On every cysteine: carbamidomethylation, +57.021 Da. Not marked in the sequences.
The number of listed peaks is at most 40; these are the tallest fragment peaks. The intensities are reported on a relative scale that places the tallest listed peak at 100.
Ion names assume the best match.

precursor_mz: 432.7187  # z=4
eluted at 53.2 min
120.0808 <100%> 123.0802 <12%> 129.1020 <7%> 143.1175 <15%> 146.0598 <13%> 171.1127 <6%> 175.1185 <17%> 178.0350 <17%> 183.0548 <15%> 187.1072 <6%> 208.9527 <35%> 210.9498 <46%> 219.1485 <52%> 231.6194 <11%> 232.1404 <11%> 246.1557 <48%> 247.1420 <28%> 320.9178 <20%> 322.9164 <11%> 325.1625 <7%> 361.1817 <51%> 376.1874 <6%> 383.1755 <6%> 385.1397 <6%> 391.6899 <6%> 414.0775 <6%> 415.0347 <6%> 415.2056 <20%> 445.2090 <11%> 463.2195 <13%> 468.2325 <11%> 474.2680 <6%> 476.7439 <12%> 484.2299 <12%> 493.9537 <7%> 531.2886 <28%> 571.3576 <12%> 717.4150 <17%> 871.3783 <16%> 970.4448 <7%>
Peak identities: 175.12 [y1 +R]; 246.16 [y2 +A]; 361.18 [y3 +D]; 474.27 [y4 +I]; 531.29 [y5 +G]; 247.14 [b2 +FV]; 376.19 [b3 +E]; 463.22 [b4 +S]; 871.38 [b8]; 970.44 [b9 +V]; 445.21 [b4-H2O]; 219.15 [a2]; 143.12 [int. VA-CO]; 171.11 [int. VA]; 187.11 [int. SV]; 120.08 [imm(F)]
Candidates:
1. FVESVDVAVNLGIDAR with an aluminium ion in place of three protons (+23.958 Da) (unlocalised) [highly likely]
Neutral mass: 1726.846 Da

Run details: Conditions of this sample: method: data-dependent acquisition. Peptides were generated by digestion with trypsin. Ions fragmented via HCD.